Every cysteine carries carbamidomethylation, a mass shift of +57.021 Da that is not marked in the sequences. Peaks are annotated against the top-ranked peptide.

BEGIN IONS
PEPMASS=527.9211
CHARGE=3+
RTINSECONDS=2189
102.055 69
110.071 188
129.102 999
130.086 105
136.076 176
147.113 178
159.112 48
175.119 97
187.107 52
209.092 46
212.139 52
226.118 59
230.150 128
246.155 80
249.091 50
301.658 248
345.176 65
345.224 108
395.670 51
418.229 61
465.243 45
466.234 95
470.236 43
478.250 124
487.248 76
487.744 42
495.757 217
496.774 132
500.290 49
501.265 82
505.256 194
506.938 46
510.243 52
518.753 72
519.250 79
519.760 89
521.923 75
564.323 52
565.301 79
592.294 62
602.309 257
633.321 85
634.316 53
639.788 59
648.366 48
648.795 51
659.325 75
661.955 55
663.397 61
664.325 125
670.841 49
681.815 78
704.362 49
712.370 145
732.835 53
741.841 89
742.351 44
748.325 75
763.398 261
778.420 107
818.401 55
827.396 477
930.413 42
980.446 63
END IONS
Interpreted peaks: 175.119 y1 | 246.155 y2 | 345.224 y3 | 505.256 y4 | 602.309 y5 | 301.658 y5++ | 659.325 y6 | 930.413 y9 | 648.795 y12++ | 741.841 y14++ | 187.107 b2 | 980.446 b10 | 487.248 y4-H2O | 639.788 y12-H2O++ | 732.835 y14-H2O++ | 159.112 a2 | 521.923 parent-H2O+++ | 110.071 immonium H
Rank 1: VSVHTQSN[-17.0265]SGPCVAR
Probability correct: 55%
Runners-up: VSVHTQ[-17.0265]SNSGPCVAR (15%)
Measured neutral mass: 1580.741 Da

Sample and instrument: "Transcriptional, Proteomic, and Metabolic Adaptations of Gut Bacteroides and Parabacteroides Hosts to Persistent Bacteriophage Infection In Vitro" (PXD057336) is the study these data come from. Enzyme: trypsin. The peptide ions were fragmented by HCD; the mass spectrometer was Orbitrap Exploris 480.